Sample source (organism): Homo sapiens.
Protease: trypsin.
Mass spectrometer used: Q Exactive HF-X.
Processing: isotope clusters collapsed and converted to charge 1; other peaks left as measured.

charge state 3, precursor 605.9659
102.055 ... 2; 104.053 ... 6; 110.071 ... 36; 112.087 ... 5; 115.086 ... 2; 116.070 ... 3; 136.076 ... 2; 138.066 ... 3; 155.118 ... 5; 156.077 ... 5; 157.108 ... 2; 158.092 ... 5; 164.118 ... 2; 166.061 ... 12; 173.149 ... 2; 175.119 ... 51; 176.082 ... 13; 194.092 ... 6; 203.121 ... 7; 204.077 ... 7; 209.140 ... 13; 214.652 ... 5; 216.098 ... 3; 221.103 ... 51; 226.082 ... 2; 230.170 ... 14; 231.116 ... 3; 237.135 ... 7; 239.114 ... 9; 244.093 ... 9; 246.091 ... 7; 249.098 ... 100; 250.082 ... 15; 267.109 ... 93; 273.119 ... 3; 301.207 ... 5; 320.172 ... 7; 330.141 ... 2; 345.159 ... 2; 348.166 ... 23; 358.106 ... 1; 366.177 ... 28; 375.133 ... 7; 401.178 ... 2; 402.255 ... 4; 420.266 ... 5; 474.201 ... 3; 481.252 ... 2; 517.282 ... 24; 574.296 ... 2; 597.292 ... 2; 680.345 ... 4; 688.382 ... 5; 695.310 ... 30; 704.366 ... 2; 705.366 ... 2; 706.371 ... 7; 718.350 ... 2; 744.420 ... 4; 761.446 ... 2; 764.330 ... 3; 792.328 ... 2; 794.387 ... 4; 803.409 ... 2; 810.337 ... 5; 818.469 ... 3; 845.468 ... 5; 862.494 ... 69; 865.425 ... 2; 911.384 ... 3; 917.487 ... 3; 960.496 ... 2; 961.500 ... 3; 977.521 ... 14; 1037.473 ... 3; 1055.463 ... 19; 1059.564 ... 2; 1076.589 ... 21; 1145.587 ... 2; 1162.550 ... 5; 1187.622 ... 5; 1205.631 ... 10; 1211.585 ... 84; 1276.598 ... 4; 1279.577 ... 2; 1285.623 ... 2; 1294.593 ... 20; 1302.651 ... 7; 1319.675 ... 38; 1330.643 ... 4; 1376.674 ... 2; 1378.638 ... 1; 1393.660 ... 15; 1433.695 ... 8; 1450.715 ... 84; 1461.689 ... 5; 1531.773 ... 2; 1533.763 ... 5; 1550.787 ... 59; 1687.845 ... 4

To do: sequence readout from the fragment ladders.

The 3+ precursor ion, m/z 605.9659, has neutral mass 1814.876 Da.

For the y series, read from the C-terminus and start from water plus a proton (19.018):
y1 175.119: +156.101 = R
y? 761.446: +586.327 = a gap of unknown composition
y? 862.494: +101.048 = T
y? 977.521: +115.027 = D
y? 1076.589: +99.068 = V
y? 1205.631: +129.042 = E
y? 1319.675: +114.044 = N
y? 1450.715: +131.040 = M
From the last y ion up to MH+: 365.17 = a gap of unknown composition

b series, read from the N-terminus, starting from a proton (1.007):
b2 267.109: +266.102 = a gap consistent with E + H
b3 366.177: +99.068 = V

That gives (266.102 Da)VMNEVDT(586.327 Da)R; these steps do not settle the rest.

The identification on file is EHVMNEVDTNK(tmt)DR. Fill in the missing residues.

EH weighs 266.102, for the gap of 266.102.
NK(tmt)D weighs 586.328, for the gap of 586.327.
Calculated mass 1814.878 Da; observed 1814.876 Da.

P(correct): 0.99
Peak annotations:
175.119: y1
761.446: y4
862.494: y5
977.521: y6
1076.589: y7
1205.631: y8
1319.675: y9
1450.715: y10
267.109: b2
366.177: b3
157.108: y1-H2O
158.092: y1-NH3
273.119: y2-NH3
744.420: y4-NH3
845.468: y5-NH3
960.496: y6-NH3
1059.564: y7-NH3
1187.622: y8-H2O
1302.651: y9-NH3
1433.695: y10-NH3
1531.773: y11-H2O
249.098: b2-H2O
348.166: b3-H2O
102.055: a1
239.114: a2
203.121: internal-VM-CO
209.140: internal-HV-CO
216.098: internal-TN
226.082: internal-NE-H2O
231.116: internal-VM
237.135: internal-HV
244.093: internal-NE
246.091: internal-MN
345.159: internal-VMN
375.133: internal-MNE
474.201: internal-VMNE
688.382: internal-DTNK(tmt)
104.053: imm(M)
110.071: imm(H)
112.087: imm(R-NH3)
230.170: whole tag